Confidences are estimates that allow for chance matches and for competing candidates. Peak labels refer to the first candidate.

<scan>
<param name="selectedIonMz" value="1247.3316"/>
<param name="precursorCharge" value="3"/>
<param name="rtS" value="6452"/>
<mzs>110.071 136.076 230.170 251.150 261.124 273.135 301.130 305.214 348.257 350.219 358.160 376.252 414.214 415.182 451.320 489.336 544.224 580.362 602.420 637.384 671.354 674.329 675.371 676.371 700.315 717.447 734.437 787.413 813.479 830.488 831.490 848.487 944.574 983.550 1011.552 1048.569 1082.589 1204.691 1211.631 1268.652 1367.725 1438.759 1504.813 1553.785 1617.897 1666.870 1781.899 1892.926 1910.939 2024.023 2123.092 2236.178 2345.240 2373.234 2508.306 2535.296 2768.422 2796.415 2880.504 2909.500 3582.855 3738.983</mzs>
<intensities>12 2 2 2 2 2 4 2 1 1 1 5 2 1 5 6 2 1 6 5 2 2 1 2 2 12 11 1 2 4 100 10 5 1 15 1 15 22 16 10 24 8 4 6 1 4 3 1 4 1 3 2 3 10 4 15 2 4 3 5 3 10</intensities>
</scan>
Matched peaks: 110.07 -> H immonium, 136.08 -> Y immonium, 251.15 -> int(LH), 261.12 -> int(YP), 273.14 -> int(HY-28), 301.13 -> int(HY), 305.21 -> cleaved tag, 348.26 -> a_1, 350.22 -> int(VLH), 358.16 -> int(LDE), 376.25 -> b_1, 414.21 -> int(LHY), 415.18 -> int(ADLD), 451.32 -> y_1, 489.34 -> b_2, 580.36 -> y_2, 602.42 -> b_3, 637.38 -> y_3, 675.37 -> y_9-18^2, 717.45 -> b_4, 734.44 -> y_4, 813.48 -> y_5-18, 831.49 -> y_5, 848.49 -> b_5, 944.57 -> y_6, 983.55 -> a_6, 1011.55 -> b_6, 1082.59 -> b_7, 1204.69 -> y_8, 1211.63 -> b_8, 1268.65 -> b_9, 1367.73 -> b_10, 1438.76 -> b_11, 1504.81 -> y_10, 1553.79 -> b_12, 1617.90 -> y_11, 1666.87 -> b_13, 1781.90 -> b_14, 1892.93 -> b_15-18, 1910.94 -> b_15, 2024.02 -> b_16, 2123.09 -> b_17, 2236.18 -> b_18, 2345.24 -> a_19, 2373.23 -> b_19, 2768.42 -> a_22, 2796.42 -> b_22, 2909.50 -> b_23
First choice: [TMTpro]-ALIDMYAEGVADLDEIVLHYPYIPPGEK[TMTpro]
Est. probability: 99%
Formula: C161[13C]14H269N33[15N]4O50S; Calculated mass: 3738.9716 Da; Error: +0.4 ppm; Intensity explained: 87%; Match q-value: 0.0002; Protein: Glutathione S-transferase alpha-3 (Gsta3, P04904); Species: Rattus norvegicus

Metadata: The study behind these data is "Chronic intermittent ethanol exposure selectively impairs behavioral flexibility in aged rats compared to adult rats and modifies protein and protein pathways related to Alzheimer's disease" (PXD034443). The sample under study is from Rattus norvegicus. Experimental condition: material: hippocampus; time: young adult (8 weeks old at start); tmt mix: ethanol gavage and water gavage rats; fraction: 2. Digestion of the proteins employed trypsin. Instrument = Q Exactive HF.